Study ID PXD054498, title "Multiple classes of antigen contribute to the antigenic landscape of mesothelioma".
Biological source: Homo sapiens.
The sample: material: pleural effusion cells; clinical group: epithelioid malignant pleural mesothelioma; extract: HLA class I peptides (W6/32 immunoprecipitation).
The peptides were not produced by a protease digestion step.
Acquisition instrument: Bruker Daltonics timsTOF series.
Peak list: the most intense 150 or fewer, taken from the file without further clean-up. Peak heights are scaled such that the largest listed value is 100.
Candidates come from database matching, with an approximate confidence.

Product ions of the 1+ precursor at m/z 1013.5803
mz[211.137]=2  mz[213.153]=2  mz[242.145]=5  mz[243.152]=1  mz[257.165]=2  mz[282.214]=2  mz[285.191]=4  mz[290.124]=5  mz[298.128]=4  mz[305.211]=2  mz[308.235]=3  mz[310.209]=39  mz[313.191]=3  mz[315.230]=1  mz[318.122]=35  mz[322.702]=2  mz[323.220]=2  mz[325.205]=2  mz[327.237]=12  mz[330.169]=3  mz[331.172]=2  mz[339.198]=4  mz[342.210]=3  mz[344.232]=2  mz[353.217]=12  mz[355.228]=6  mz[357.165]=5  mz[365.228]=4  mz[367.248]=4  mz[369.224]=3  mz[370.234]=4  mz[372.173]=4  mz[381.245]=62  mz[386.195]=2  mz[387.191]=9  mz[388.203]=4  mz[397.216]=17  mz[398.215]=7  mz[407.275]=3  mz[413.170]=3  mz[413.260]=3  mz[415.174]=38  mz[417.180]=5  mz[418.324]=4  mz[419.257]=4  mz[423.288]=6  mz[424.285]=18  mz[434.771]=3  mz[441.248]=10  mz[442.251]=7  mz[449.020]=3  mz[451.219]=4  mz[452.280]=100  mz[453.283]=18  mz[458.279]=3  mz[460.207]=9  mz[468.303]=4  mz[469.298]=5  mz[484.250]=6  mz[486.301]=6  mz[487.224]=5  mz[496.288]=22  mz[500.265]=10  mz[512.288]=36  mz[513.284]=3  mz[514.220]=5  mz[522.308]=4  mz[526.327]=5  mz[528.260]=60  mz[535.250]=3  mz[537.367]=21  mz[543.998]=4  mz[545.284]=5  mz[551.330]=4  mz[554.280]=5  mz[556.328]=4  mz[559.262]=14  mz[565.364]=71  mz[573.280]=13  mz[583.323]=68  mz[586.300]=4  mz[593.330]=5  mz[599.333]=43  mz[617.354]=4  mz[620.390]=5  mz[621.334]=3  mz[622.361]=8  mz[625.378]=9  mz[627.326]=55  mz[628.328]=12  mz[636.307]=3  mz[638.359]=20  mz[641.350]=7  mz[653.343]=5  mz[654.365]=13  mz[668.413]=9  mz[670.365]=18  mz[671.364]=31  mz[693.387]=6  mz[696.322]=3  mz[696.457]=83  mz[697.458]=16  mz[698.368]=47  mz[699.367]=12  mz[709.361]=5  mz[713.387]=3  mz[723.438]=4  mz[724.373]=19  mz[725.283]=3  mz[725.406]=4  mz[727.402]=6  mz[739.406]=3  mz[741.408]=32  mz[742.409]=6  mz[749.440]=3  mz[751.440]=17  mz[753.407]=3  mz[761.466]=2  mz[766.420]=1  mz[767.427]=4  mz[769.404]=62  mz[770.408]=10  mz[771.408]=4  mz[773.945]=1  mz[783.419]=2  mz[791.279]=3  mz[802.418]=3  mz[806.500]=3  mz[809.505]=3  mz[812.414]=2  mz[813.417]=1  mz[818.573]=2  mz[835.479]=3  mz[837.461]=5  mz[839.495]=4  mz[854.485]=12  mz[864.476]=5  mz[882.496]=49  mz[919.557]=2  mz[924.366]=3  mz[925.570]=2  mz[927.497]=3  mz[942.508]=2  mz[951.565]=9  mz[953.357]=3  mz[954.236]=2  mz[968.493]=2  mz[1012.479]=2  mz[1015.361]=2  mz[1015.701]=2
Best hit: MWPLVAALL (99%)
Modifications: none; Molecular formula: C50H80N10O10S; From protein: Leukocyte surface antigen CD47 (CD47, Q08722); Taxon: Homo sapiens
Labelled peaks: {"242.145": "internal VAA", "243.152": "internal VAA iso1", "290.124": "a2", "310.209": "internal PLV", "318.122": "b2", "355.228": "internal LVAA", "381.245": "internal PLVA", "387.191": "a3", "397.216": "internal WPL", "398.215": "internal WPL iso1", "415.174": "b3", "452.280": "internal PLVAA", "453.283": "internal PLVAA iso1", "496.288": "internal WPLV", "500.265": "a4", "528.260": "b4", "565.364": "internal PLVAAL", "599.333": "a5", "627.326": "b5", "628.328": "b5 iso1", "670.365": "a6", "696.457": "y7", "697.458": "y7 iso1", "698.368": "b6", "699.367": "b6 iso1", "741.408": "a7", "742.409": "a7 iso1", "769.404": "b7", "770.408": "b7 iso1", "771.408": "b7 iso2", "854.485": "a8", "864.476": "b8-18", "882.496": "b8"}